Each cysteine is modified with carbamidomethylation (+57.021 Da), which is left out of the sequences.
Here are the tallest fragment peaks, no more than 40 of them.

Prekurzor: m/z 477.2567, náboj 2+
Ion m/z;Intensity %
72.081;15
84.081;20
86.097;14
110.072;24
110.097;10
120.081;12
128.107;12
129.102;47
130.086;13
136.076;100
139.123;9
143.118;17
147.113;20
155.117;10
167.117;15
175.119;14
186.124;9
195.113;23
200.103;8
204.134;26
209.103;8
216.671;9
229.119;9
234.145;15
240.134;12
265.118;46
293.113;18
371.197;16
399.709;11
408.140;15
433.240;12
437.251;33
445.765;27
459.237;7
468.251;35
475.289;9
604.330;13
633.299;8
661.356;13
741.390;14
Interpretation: [Acetyl]-LGHEATVGK (confidence 0.85)
Formula: C41H68N12O14; Precursor mass error: +1.1 ppm; Matched intensity: 44%; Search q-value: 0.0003; Protein match: ATP-citrate synthase (Acly, Q91V92); Protein positions: 89-97; Taxon: Mus musculus; Precursor neutral mass: 952.499 Da; Order not shown by the fragments: A5-V7
Identified fragments:
147.11: y1
204.13: y2
475.29: y5
604.33: y6
741.39: y7
371.20: y7++
399.71: y8++
129.10: y1-H2O
130.09: y1-NH3
186.12: y2-H2O
195.11: b2-H2O
633.30: b6-H2O
128.11: a1
468.25: parent-H2O++
72.08: V immonium
84.08: K-NH3 immonium
86.10: L/I immonium
110.07: H immonium

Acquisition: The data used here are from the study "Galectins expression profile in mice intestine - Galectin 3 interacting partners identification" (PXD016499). The biological source of the sample is Mus musculus. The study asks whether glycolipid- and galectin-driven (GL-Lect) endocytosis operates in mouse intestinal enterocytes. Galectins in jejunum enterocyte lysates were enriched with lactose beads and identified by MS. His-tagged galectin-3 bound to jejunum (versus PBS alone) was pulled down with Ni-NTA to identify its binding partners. Recorded for this sample: strain: C57BL/6; material: jejunum enterocytes. Proteins were cut into peptides with trypsin. Peptides were fragmented with HCD.